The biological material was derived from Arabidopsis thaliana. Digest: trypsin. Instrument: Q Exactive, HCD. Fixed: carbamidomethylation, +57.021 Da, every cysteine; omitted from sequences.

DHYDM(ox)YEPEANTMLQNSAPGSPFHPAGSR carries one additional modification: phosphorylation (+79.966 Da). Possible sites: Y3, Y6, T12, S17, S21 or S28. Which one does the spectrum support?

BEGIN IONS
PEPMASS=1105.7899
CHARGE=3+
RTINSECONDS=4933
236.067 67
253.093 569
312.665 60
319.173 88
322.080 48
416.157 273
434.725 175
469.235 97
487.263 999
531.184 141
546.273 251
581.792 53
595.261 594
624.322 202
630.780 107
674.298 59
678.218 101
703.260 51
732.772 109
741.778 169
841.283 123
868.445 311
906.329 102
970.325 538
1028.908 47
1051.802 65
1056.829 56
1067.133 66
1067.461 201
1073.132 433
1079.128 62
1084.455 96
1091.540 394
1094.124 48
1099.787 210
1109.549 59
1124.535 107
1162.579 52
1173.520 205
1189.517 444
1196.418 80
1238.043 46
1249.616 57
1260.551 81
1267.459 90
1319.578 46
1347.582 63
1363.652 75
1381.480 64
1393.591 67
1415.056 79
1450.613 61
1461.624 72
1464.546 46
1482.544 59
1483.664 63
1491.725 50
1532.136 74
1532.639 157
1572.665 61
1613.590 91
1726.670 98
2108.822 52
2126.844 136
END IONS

Checked against y11^2+ at 595.261, y11 at 1189.517 and b18 at 2126.844: S21 fits, no fit for S17. S21 fits y5 at 487.263, y6 at 624.322 and y8 at 868.445; the alternative, S28, fails to. Compatible with y11^2+ at 595.261, b12^2+ at 741.778 and y11 at 1189.517: S21. Not compatible: T12. Site assignment: S21 (DHYDM(ox)YEPEANTMLQNSAPGS(ph)PFHPAGSR).

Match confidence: 99%
Assignments: y3 at 319.173, y5 at 487.263, y6 at 624.322, y6^2+ at 312.665, y8 at 868.445, y8^2+ at 434.725, y11 at 1189.517, y11^2+ at 595.261, y12 at 1260.551, y12^2+ at 630.780, y13 at 1347.582, y13^2+ at 674.298, y14 at 1461.624, y22^2+ at 1173.520, y23^2+ at 1238.043, y24^2+ at 1319.578, y26^2+ at 1450.613, y27^2+ at 1532.136, b2 at 253.093, b3 at 416.157, b4 at 531.184, b5 at 678.218, b6 at 841.283, b7 at 970.325, b9 at 1196.418, b10 at 1267.459, b12 at 1482.544, b12^2+ at 741.778, b13 at 1613.590, b14 at 1726.670, b18 at 2126.844, b24^2+ at 1415.056, y9-H3PO4^2+ at 469.235, y11-H3PO4 at 1091.540, y11-H3PO4^2+ at 546.273, y12-H3PO4 at 1162.579, y12-H3PO4^2+ at 581.792, y13-H3PO4 at 1249.616, y14-H3PO4 at 1363.652, y15-NH3 at 1572.665, y22-H3PO4^2+ at 1124.535, b7-CH4SO at 906.329, b12-H2O at 1464.546, b12-H2O^2+ at 732.772, b18-H2O at 2108.822, p-H3PO4^3+ at 1073.132, p-CH4SO^3+ at 1084.455, p-H2O^3+ at 1099.787, internal PGS(ph) at 322.080, internal PGS(ph)PFH at 703.260, y27^2+ M+1 at 1532.639